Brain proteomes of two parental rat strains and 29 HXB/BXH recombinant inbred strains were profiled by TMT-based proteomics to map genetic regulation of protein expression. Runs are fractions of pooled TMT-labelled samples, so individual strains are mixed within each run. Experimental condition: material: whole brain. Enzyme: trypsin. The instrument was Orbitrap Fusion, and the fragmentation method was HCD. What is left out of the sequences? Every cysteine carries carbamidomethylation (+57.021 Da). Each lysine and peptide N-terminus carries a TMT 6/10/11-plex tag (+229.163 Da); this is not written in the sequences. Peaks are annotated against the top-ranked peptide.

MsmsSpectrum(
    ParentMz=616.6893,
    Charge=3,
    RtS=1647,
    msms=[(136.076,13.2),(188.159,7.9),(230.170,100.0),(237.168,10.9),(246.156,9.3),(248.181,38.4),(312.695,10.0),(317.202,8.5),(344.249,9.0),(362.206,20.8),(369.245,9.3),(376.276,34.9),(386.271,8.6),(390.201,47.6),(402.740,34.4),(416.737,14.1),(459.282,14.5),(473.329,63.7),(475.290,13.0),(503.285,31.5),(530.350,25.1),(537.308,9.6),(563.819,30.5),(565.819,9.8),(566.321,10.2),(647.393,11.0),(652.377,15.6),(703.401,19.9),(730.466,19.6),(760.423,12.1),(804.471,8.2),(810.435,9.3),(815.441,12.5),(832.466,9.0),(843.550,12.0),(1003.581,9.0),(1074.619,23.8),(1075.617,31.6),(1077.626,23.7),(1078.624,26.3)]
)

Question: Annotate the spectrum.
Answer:
136.076 Imm-Y
230.170 intact tag
237.168 y2^2
376.276 y1
386.271 b1
416.737 b4^2
473.329 y2
537.308 b6^2
565.819 b7^2
566.321 b7^2+i
647.393 y4
652.377 b3-17
804.471 a4
815.441 b4-17
832.466 b4

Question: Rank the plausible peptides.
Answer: RPWYIQGASSPK
P(correct): 99%

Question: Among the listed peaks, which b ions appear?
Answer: b1, b4, b6 and b7.